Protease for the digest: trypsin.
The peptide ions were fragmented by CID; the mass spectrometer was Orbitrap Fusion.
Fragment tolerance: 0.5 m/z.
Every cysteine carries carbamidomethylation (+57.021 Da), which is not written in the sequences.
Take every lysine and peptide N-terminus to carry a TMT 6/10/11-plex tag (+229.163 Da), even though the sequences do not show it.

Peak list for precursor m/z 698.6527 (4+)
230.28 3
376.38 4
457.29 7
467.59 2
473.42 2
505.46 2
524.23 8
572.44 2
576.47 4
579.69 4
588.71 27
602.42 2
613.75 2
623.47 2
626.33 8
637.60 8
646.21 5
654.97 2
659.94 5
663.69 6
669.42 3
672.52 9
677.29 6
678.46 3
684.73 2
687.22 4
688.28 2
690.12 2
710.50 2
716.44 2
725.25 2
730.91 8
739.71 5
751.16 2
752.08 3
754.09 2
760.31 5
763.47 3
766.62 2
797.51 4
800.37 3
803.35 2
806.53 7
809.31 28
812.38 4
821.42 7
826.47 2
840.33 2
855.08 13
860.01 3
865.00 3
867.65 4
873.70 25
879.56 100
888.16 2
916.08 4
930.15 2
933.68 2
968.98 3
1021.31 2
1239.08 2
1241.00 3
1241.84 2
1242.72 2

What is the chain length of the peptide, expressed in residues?
17 residues in total.

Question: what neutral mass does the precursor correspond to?
Subtract 1.00728 from the m/z and multiply the result by 4: 2790.582 Da.

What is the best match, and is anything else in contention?
TAAENAEKVEDELKAEK, 0.99

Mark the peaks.
376.38 (y1), 473.42 (b3), 576.47 (y3), 588.71 (y6²⁺), 602.42 (b4), 626.33 (y10³⁺), 637.60 (b8²⁺), 710.50 (y8²⁺), 760.31 (y9²⁺), 809.31 (b11²⁺), 873.70 (b12²⁺), 933.68 (y4)

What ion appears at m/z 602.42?
m/z 602.42, ion b4, the first 4 residues (TAAE), charge 1+.

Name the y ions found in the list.
y1, y3, y4, y6, y8, y9 and y10.